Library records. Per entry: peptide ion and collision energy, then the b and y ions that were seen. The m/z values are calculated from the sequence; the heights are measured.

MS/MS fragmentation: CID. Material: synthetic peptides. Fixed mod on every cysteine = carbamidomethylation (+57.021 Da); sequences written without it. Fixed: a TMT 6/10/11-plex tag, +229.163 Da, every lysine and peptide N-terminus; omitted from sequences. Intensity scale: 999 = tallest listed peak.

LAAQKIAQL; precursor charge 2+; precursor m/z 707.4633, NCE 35
343.25 90 b1
414.29 100 b2
485.33 320 b3
542.37 320 b6 2+
577.89 390 b7 2+
613.39 50 b4
641.92 999 b8 2+
801.54 60 y5
929.60 70 y6
970.64 30 b5
1000.64 120 y7
1071.67 160 y8
1083.73 20 b6
1154.77 40 b7

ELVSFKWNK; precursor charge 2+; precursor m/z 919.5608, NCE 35
359.21 222 b1
376.28 999 y1
472.30 460 b2
490.32 190 y2
517.33 159 y4 2+
571.37 571 b3
581.87 159 b6 2+
590.87 95 y5 2+
634.38 476 y6 2+
658.40 285 b4
674.91 222 b7 2+
676.40 919 y3
683.92 380 y7 2+
731.93 777 b8 2+
740.46 650 y8 2+
805.47 602 b5
1033.66 333 y4
1162.72 365 b6
1180.72 412 y5
1267.76 951 y6
1348.80 222 b7
1366.82 222 y7
1462.85 460 b8
1479.91 285 y8

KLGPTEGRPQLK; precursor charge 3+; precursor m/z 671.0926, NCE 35
357.74 30 y4 2+
376.28 60 y1
379.27 10 b3 2+
464.30 500 y6 2+
478.32 10 b5 2+
489.36 40 y2
528.82 10 y7 2+
542.84 30 b6 2+
571.35 20 b7 2+
587.43 90 b1
617.42 10 y3
627.87 10 y9 2+
649.40 360 b8 2+
656.38 90 y10 2+
697.93 10 b9 2+
700.51 40 b2
712.92 150 y11 2+
714.47 260 y4
757.53 30 b3
761.96 10 b10 2+
818.50 20 b11 2+
927.59 999 y6
1056.64 20 y7
1084.68 140 b6
1141.70 10 b7
1311.76 10 y10
1424.84 10 y11

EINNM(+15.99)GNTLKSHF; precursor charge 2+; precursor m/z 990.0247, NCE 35
359.21 111 b1
472.30 111 b2
586.34 111 b3
700.38 111 b4
747.44 222 y4
795.44 444 b10 2+
810.92 222 y12 2+
838.96 333 b11 2+
847.42 111 b5
860.52 222 y5
904.44 111 b6
907.49 999 b12 2+
961.57 444 y6
1132.63 222 y8
1232.61 111 b9
1507.75 111 y11
1620.84 111 y12

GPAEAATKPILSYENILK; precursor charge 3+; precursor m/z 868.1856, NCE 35
287.19 37 b1
376.28 234 y1
455.28 49 b3
489.36 284 y2
584.32 234 b4
592.86 999 b8 2+
602.44 111 y3
641.38 62 b9 2+
655.36 123 b5
697.92 469 b10 2+
709.93 25 y10 2+
716.49 247 y4
726.40 111 b6
754.47 432 b11 2+
797.98 308 b12 2+
827.45 123 b7
845.53 259 y5
879.51 111 b13 2+
888.56 123 y11 2+
939.08 86 y12 2+
944.04 259 b14 2+
974.60 111 y13 2+
1001.06 579 b15 2+
1008.59 197 y6
1010.12 247 y14 2+
1057.60 542 b16 2+
1074.64 62 y15 2+
1095.62 382 y7
1110.16 49 y16 2+
1114.14 382 b17 2+
1158.68 160 y17 2+
1184.70 111 b8
1208.71 222 y8
1321.79 25 y9
1394.84 25 b10
1418.85 506 y10
1507.92 25 b11

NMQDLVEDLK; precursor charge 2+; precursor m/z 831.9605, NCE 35
344.21 470 b1
376.28 59 y1
718.34 999 b4
733.43 352 y4
832.50 881 y5
930.49 176 b6

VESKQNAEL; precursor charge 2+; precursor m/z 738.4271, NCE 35
329.24 90 b1
451.79 60 b4 2+
458.28 160 b2
515.82 130 b5 2+
545.31 30 b3
572.84 549 b6 2+
574.28 20 y5
608.36 380 b7 2+
672.88 999 b8 2+
902.57 30 b4
931.54 50 y6
1018.57 180 y7
1030.63 30 b5
1147.62 170 y8